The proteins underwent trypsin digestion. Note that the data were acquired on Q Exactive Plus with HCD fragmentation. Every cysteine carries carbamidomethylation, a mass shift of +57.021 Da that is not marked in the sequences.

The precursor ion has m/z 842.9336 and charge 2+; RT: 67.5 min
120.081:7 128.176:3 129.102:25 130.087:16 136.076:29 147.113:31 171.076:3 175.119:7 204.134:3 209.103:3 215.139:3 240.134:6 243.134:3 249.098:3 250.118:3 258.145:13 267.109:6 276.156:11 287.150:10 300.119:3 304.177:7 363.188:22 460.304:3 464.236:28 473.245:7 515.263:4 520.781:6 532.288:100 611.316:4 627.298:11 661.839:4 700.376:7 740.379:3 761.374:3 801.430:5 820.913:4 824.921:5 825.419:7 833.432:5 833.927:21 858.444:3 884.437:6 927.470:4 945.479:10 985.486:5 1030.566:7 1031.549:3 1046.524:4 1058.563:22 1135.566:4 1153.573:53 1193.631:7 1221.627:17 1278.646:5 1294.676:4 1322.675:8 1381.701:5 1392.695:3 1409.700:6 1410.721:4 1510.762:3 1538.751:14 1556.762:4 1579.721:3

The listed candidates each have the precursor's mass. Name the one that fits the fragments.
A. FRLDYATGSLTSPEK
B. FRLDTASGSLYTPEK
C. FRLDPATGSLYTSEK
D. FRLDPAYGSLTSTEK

The answer is C. Matched ions (b and y): 8 for A, 8 for B, 23 for C and 13 for D.

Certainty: very high
Peak assignments:
* 120.081 = F immonium
* 129.102 = y1-H2O
* 130.087 = y1-NH3
* 136.076 = Y immonium
* 147.113 = y1
* 258.145 = y2-H2O
* 276.156 = y2
* 287.150 = b2-NH3
* 304.177 = b2
* 363.188 = y3
* 464.236 = y4
* 473.245 = b9++
* 515.263 = b4-NH3
* 520.781 = b10-H2O++
* 532.288 = b4
* 611.316 = b11++
* 627.298 = y5
* 661.839 = b12++
* 700.376 = b6
* 740.379 = y6
* 801.430 = b7
* 833.927 = precursor-H2O++
* 858.444 = b8
* 884.437 = y8
* 927.470 = b9-H2O
* 945.479 = b9
* 985.486 = y9
* 1030.566 = a10
* 1058.563 = b10
* 1135.566 = y11-H2O
* 1153.573 = y11
* 1193.631 = a11
* 1221.627 = b11
* 1294.676 = a12
* 1322.675 = b12
* 1409.700 = b13
* 1510.762 = a14
* 1538.751 = b14